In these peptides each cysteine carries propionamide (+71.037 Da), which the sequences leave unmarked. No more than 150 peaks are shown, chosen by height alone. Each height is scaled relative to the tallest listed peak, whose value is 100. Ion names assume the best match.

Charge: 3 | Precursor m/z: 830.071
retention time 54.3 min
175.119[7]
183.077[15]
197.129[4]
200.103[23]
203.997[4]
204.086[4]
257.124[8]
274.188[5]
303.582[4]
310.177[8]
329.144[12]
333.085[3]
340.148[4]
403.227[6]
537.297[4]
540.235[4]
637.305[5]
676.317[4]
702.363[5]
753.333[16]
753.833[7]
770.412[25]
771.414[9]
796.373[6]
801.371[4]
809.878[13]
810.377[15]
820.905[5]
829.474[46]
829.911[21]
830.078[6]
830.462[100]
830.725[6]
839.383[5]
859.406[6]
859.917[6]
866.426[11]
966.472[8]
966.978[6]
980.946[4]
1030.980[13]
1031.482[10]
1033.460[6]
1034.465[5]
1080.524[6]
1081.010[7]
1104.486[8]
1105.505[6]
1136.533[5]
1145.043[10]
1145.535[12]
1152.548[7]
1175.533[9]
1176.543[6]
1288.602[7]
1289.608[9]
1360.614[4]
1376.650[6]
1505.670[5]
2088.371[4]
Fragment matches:
y2 +YK: 310.177
y9: 1152.548
y10 +H: 1289.608
y11 +S: 1376.650
y12 +E: 1505.670
y12++: 753.333
y13++ +L: 809.878
y14++ +L: 866.426
y16++ +AE: 966.472
y17++ +E: 1030.980
y18++ +V: 1080.524
y19++ +E: 1145.043
b2 +AQ: 200.103
b3 +E: 329.144
b18++: 1033.460
y13-NH3++: 801.371
y19-NH3++: 1136.533
b2-NH3: 183.077
b5-NH3: 540.235
b19-H2O++: 1081.010
y12++ 13C: 753.833
y13++ 13C: 810.377
y16++ 13C: 966.978
y17++ 13C: 1031.482
y19++ 13C: 1145.535
Candidates:
  AQEVEAELLESHQEETNQLYK | very likely
PTMs: none; Chemical formula: C106H166N28O41; Intensity explained: 40%; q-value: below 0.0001; Taxon: Bos taurus

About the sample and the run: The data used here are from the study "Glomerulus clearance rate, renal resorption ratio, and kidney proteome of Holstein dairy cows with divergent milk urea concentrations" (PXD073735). The sample was obtained from Bos taurus. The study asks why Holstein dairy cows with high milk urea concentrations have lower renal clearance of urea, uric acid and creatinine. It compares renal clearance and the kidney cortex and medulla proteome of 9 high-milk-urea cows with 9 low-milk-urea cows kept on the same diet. Experimental condition: strain: German Holstein; material: kidney cortex and medulla; medium: total mixed ration, 15% crude protein. Digestion enzyme: trypsin. Data were collected on Q Exactive HF.